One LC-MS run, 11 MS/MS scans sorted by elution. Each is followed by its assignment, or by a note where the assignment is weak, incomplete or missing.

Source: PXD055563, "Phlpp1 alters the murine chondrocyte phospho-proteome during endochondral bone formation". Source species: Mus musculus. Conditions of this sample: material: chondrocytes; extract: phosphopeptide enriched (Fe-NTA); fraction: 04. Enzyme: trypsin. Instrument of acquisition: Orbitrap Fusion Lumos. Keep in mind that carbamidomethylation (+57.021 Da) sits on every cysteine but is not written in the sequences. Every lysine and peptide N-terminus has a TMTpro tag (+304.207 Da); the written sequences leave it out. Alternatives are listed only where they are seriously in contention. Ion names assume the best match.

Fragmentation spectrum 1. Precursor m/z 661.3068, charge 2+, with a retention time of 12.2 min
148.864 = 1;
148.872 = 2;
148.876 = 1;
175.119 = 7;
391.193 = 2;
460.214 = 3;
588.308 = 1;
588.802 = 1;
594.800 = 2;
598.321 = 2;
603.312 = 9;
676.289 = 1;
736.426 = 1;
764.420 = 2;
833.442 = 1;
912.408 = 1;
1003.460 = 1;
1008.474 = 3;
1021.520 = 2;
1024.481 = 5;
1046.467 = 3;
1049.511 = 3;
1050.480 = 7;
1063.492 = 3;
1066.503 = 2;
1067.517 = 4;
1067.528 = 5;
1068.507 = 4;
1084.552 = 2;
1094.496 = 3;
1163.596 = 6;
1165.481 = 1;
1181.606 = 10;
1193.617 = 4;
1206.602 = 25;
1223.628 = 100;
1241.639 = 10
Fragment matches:
175.119 → y_1
391.193 → y_3
764.420 → b_4
460.214 → y_4-H3PO4
676.289 → y_6-H3PO4
833.442 → b_5-H3PO4
1049.511 → b_7-H3PO4
736.426 → a_4
Matches:
1. SRSES(ph)SER, probability 85%

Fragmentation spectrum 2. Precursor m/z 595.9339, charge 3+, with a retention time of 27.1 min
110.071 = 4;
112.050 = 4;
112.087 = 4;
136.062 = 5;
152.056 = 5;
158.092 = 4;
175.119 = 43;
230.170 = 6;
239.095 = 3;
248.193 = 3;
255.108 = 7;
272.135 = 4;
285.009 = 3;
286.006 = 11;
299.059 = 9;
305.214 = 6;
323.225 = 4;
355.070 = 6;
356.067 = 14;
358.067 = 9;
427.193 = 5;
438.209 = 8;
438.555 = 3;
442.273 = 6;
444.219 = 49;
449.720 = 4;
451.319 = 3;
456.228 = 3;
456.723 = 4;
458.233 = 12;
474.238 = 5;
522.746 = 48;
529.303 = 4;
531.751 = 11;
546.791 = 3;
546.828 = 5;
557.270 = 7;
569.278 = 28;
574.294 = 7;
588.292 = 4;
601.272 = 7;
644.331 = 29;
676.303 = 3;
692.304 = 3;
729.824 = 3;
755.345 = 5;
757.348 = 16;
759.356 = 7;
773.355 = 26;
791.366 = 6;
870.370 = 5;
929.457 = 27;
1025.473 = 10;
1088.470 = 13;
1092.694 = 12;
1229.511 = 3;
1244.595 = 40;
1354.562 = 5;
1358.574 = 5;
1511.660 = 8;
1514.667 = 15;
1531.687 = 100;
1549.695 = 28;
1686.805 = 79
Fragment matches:
175.119 → y_1
444.219 → y_4
442.273 → b_1
529.303 → b_2
644.331 → b_3
759.356 → b_4
458.233 → b_5++
588.292 → b_7++
158.092 → y_1-NH3
272.135 → y_2-H2O
427.193 → y_4-NH3
676.303 → y_6-H3PO4
773.355 → y_7-H3PO4
929.457 → y_8-H3PO4
522.746 → y_9-H3PO4++
449.720 → b_5-NH3++
1244.595 → b_8-H3PO4
757.348 → b_11-H3PO4++
110.071 → immonium H
112.087 → immonium R-NH3
305.214 → whole tag
Matches:
1. HSDDRPYS(ph)PGDR, probability 99%

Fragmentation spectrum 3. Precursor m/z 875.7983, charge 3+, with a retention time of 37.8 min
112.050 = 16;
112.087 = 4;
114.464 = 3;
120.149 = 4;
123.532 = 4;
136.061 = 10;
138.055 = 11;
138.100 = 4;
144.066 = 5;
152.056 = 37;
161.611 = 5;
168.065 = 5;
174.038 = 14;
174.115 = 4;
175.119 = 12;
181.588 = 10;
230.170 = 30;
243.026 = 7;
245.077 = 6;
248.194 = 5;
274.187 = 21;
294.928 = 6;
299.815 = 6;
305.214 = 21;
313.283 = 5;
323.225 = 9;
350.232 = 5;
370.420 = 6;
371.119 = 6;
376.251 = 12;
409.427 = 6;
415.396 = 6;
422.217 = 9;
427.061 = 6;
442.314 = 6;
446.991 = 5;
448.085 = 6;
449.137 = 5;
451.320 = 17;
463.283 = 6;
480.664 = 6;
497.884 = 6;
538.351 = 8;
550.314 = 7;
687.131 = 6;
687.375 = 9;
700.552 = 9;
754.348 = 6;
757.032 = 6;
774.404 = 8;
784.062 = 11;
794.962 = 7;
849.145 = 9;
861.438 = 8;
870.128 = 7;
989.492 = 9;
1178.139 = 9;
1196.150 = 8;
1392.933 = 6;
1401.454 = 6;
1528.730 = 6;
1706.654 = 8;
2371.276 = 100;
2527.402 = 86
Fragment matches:
451.320 → y_1
442.314 → y_2++
376.251 → b_1
463.283 → b_2
550.314 → b_3
687.375 → b_4
774.404 → b_5
861.438 → b_6
989.492 → b_7
422.217 → b_6-H2O++
870.128 → parent-NH3+++
305.214 → whole tag
Matches:
1. ASSHSSQS(ph)QGGGSVTKK, probability 35%
2. ASSHSSQSQGGGS(ph)VTKK, probability 30%
3. ASSHSSQSQGGGSVT(ph)KK, probability 20%
Positional isomers that this scan does not fully resolve.

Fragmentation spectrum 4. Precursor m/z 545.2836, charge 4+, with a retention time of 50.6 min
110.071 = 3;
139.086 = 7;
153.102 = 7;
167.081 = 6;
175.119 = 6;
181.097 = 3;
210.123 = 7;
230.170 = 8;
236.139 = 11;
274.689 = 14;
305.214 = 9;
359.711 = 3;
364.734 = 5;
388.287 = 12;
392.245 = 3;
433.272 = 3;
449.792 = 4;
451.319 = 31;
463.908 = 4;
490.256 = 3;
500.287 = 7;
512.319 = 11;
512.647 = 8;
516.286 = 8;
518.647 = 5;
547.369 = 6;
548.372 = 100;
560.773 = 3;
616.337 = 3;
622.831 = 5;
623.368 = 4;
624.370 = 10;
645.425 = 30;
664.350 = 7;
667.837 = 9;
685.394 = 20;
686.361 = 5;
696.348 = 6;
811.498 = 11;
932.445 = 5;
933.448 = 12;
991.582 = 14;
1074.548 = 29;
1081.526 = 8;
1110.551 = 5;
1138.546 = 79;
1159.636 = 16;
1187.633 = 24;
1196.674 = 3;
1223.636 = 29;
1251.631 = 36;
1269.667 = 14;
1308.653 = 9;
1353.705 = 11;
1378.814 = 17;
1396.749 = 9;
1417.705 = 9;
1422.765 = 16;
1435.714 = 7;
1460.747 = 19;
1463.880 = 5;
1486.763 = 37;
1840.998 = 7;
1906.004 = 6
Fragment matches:
451.319 → y_1
548.372 → y_2
274.689 → y_2++
645.425 → y_3
359.711 → b_3++
1081.526 → b_6
1138.546 → b_7
1251.631 → b_8
364.734 → y_4-H3PO4++
1074.548 → b_7-CH4SO
560.773 → b_7-H2O++
1187.633 → b_8-CH4SO
667.837 → b_9-H2O++
1435.714 → b_10-H3PO4
1110.551 → a_7
1223.636 → a_8
305.214 → whole tag
Matches:
1. RQEM(ox)ESGITT(ph)PPK, probability 90%
2. RQEM(ox)ESGIT(ph)TPPK, probability 10%
Positional isomers that this scan does not fully resolve.

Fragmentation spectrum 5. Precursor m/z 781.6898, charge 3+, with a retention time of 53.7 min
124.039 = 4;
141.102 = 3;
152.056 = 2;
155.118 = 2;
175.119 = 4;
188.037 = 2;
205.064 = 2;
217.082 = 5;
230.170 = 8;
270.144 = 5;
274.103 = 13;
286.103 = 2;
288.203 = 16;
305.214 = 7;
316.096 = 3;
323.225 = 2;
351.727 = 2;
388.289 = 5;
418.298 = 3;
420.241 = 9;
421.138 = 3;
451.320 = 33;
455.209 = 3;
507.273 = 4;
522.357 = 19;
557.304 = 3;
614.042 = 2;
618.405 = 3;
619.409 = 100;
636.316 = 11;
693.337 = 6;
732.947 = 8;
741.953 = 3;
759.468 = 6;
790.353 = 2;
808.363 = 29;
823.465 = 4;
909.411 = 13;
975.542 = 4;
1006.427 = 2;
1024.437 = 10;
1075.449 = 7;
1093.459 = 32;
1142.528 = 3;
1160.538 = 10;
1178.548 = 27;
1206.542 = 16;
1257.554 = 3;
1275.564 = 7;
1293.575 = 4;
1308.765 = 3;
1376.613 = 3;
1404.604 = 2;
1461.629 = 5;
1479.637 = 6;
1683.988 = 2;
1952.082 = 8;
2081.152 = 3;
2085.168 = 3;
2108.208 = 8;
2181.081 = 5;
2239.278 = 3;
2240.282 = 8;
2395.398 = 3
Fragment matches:
451.320 → y_1
522.357 → y_2
619.409 → y_3
823.465 → y_5
420.241 → b_1
507.273 → b_2
636.316 → b_3
693.337 → b_4
808.363 → b_5
909.411 → b_6
1024.437 → b_7
759.468 → y_5-CH4SO
975.542 → y_7-CH4SO
790.353 → b_5-H2O
1006.427 → b_7-H2O
1093.459 → b_8-H3PO4
1206.542 → b_9-H3PO4
1293.575 → b_10-H3PO4
1479.637 → b_12-H3PO4
205.064 → internal-GM(ox)
217.082 → internal-SE
274.103 → internal-SEG
421.138 → internal-SEGM(ox)
305.214 → whole tag
Matches:
1. DSEGDTDS(ph)ISEGM(ox)PAK, probability 85%
2. DSEGDTDSIS(ph)EGM(ox)PAK, probability 15%
Positional isomers that this scan does not fully resolve.

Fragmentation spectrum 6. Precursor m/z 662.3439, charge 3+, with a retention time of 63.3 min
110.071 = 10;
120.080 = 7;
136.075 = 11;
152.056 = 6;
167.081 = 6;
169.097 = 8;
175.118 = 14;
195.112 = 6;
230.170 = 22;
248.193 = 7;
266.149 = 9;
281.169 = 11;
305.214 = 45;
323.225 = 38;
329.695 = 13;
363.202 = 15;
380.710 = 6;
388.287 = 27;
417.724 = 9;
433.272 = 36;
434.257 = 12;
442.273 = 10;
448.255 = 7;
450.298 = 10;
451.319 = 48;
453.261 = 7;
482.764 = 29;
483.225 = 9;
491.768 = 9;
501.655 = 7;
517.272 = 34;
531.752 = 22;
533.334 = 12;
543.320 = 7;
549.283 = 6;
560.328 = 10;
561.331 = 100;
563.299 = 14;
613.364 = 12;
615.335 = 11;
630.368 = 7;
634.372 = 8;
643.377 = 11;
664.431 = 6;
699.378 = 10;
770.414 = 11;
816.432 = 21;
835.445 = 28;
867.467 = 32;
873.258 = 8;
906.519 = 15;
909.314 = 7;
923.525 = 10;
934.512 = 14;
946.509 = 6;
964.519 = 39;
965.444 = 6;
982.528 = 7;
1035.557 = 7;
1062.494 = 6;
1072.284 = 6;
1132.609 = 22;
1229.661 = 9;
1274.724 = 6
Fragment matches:
175.118 → y_1
517.272 → y_5
965.444 → y_9
483.225 → y_9++
1062.494 → y_10
531.752 → y_10++
433.272 → b_1
561.331 → b_2
923.525 → b_6
699.378 → y_7-H3PO4
770.414 → y_8-H3PO4
867.467 → y_9-H3PO4
964.519 → y_10-H3PO4
482.764 → y_10-H3PO4++
1035.557 → y_11-H3PO4
1132.609 → y_12-H3PO4
1229.661 → y_13-H3PO4
615.335 → y_13-H3PO4++
543.320 → b_2-H2O
533.334 → a_2
169.097 → internal-PA
195.112 → internal-PP
266.149 → internal-PPA
363.202 → internal-PPPA
305.214 → whole tag
Matches:
1. QQPPPAPPALS(ph)PASSR, probability 98%

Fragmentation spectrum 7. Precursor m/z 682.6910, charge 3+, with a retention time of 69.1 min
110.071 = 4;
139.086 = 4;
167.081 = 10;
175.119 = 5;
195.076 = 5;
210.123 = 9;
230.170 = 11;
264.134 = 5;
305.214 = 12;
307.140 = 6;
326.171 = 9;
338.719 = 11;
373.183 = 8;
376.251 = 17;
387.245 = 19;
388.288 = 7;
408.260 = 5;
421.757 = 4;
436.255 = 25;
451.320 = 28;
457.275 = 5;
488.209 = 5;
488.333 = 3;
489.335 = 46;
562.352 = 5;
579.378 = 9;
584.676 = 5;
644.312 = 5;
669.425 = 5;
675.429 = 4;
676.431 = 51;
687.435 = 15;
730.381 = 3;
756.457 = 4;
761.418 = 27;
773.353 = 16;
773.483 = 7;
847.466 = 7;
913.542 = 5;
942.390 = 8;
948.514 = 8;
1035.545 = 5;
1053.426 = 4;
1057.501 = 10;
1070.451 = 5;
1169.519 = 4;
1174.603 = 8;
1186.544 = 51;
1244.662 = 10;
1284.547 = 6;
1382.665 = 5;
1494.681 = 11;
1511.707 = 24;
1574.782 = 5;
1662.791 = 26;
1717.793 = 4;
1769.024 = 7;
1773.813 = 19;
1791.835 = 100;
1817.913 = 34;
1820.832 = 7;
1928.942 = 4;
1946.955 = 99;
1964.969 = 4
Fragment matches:
451.320 → y_1
579.378 → y_2
676.431 → y_3
338.719 → y_3++
773.483 → y_4
387.245 → y_4++
376.251 → b_1
489.335 → b_2
687.435 → b_4
847.466 → b_5
948.514 → b_6
1035.545 → b_7
562.352 → y_2-NH3
756.457 → y_4-NH3
421.757 → y_5-H3PO4++
913.542 → y_6-H3PO4
457.275 → y_6-H3PO4++
730.381 → y_11-H3PO4++
669.425 → b_4-H2O
305.214 → whole tag
Matches:
1. ALPTCTSAS(ph)PPQK, probability 99%

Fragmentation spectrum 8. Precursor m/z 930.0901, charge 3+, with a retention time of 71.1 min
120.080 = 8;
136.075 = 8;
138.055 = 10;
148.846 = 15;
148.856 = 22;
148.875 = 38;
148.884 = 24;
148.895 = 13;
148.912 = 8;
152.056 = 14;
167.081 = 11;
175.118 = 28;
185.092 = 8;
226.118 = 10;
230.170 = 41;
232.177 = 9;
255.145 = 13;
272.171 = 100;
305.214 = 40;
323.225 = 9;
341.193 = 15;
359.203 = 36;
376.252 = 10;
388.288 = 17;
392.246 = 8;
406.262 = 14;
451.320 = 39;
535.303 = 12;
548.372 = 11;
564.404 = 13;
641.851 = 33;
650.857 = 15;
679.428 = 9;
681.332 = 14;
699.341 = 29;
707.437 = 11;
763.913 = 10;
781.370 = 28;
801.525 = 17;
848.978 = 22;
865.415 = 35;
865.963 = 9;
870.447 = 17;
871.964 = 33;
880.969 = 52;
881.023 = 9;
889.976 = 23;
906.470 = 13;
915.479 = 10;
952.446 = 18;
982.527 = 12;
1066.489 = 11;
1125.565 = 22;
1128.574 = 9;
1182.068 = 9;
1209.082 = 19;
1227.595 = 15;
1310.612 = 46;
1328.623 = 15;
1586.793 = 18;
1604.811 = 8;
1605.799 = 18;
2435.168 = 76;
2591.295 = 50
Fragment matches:
175.118 → y_1
272.171 → y_2
359.203 → y_3
699.341 → y_6
406.262 → b_1
535.303 → b_2
781.370 → b_4
255.145 → y_2-NH3
341.193 → y_3-H2O
681.332 → y_6-H2O
865.415 → y_8-H3PO4
952.446 → y_9-H3PO4
1066.489 → y_10-H3PO4
1310.612 → y_12-H3PO4
641.851 → b_6-H3PO4++
763.913 → b_8-H3PO4++
120.080 → immonium F
305.214 → whole tag
Matches:
1. TEMDKS(ph)PFNSPS(ph)PQDSPR, probability 95%

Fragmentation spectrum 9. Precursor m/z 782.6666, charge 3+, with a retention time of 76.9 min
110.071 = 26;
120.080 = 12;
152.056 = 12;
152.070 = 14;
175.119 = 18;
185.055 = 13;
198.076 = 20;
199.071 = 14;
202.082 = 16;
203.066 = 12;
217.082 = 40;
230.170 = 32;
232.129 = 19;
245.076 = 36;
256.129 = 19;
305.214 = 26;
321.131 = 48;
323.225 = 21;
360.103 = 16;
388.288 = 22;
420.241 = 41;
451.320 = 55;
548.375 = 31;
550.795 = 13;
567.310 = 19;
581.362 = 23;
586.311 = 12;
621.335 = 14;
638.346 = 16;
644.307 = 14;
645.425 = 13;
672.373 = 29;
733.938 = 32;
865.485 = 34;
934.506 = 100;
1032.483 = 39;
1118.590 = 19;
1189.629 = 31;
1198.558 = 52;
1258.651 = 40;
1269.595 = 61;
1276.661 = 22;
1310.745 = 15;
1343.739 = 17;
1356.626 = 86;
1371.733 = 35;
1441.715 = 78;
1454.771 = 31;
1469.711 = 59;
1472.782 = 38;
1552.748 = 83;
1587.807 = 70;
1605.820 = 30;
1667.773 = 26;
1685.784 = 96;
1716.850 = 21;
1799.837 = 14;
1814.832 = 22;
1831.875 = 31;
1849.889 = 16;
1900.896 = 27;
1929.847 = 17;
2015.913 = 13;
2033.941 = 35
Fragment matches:
232.129 → y_2
420.241 → b_1
567.310 → b_2
638.346 → b_3
865.485 → b_5
1032.483 → b_6
644.307 → b_9++
934.506 → b_6-H3PO4
1118.590 → b_8-H3PO4
1198.558 → b_8-H2O
1189.629 → b_9-H3PO4
1269.595 → b_9-H2O
1356.626 → b_10-H3PO4
1469.711 → b_11-H3PO4
1685.784 → b_13-H3PO4
1814.832 → b_14-H3PO4
1929.847 → b_15-H3PO4
256.129 → internal-PSA
360.103 → internal-DED
120.080 → immonium F
305.214 → whole tag
Matches:
1. DFAARS(ph)PSAS(ph)ITDEDSNV, probability 55%
2. DFAARS(ph)PSASITDEDS(ph)NV, probability 25%
3. DFAARS(ph)PSASIT(ph)DEDSNV, probability 15%
Positional isomers that this scan does not fully resolve.

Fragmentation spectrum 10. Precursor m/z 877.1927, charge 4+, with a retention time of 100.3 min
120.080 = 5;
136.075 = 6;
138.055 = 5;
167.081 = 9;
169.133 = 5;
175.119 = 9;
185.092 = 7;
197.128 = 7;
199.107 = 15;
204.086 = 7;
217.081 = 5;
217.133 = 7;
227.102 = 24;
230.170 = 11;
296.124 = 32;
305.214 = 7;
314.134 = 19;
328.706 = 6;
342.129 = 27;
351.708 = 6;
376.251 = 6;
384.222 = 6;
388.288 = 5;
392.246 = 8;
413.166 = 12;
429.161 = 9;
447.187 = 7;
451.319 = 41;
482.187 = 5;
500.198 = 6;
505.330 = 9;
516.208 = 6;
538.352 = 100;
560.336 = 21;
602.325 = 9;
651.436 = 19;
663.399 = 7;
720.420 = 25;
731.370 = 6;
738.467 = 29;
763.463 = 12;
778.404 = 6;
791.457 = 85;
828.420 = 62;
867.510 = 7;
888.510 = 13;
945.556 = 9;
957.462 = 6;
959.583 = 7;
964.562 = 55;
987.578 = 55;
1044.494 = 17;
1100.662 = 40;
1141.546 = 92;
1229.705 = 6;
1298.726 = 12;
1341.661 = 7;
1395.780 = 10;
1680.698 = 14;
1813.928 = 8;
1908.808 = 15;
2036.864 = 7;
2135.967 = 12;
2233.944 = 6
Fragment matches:
451.319 → y_1
538.352 → y_2
651.436 → y_3
738.467 → y_4
867.510 → y_5
964.562 → y_6
392.246 → b_1
505.330 → b_2
663.399 → b_4
720.420 → b_5
791.457 → b_6
888.510 → b_7
987.578 → b_8
1100.662 → b_9
1229.705 → b_10
1298.726 → b_11-H3PO4
1395.780 → b_12-H3PO4
763.463 → a_6
959.583 → a_8
167.081 → internal-SP-H2O
169.133 → internal-PV-CO
185.092 → internal-SP
197.128 → internal-PV
199.107 → internal-PE-CO
217.081 → internal-ES
227.102 → internal-PE
296.124 → internal-SPE-H2O
314.134 → internal-SPE
342.129 → internal-PED
413.166 → internal-PEDA
429.161 → internal-SPED
447.187 → internal-PYGE
136.075 → immonium Y
305.214 → whole tag
Matches:
1. SLGTGAPVIES(ph)PYGESISPEDAPESISK, probability 60%
2. SLGTGAPVIESPYGESIS(ph)PEDAPESISK, probability 25%
3. SLGTGAPVIESPYGES(ph)ISPEDAPESISK, probability 5%
Positional isomers that this scan does not fully resolve.

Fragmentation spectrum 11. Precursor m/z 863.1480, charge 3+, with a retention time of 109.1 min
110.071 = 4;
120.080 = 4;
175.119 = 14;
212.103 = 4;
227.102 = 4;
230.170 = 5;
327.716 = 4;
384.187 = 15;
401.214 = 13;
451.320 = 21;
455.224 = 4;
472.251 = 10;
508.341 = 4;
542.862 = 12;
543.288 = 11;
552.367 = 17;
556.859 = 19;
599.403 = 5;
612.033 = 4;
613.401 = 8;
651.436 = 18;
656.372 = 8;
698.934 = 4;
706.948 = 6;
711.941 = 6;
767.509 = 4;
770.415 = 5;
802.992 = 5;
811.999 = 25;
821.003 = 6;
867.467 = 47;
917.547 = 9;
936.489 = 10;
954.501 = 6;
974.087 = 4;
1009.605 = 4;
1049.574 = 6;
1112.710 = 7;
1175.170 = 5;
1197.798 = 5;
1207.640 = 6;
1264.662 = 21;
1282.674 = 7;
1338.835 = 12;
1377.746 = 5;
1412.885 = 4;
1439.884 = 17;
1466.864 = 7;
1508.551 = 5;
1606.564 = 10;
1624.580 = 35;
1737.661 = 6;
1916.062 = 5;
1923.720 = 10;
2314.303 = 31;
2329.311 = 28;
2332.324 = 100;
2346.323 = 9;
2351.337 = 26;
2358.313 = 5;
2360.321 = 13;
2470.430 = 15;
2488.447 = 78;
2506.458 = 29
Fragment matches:
175.119 → y_1
401.214 → y_3
472.251 → y_4
543.288 → y_5
656.372 → y_6
770.415 → y_7
867.467 → y_8
954.501 → y_9
1112.710 → b_7
556.859 → b_7++
613.401 → b_8++
384.187 → y_3-NH3
455.224 → y_4-NH3
936.489 → y_9-H2O
1049.574 → y_10-H2O
1207.640 → y_12-H3PO4
1264.662 → y_13-H3PO4
1377.746 → y_14-H3PO4
1916.062 → y_19-H3PO4
327.716 → b_3-NH3++
767.509 → b_4-NH3
711.941 → b_11-H3PO4++
811.999 → b_13-H3PO4++
917.547 → b_15-H3PO4++
974.087 → b_16-H3PO4++
1009.605 → b_17-H3PO4++
Matches:
1. LRPLLSQLGGT(ph)LSPNLAAPER, probability 60%
2. LRPLLSQLGGTLS(ph)PNLAAPER, probability 40%
Positional isomers that this scan does not fully resolve.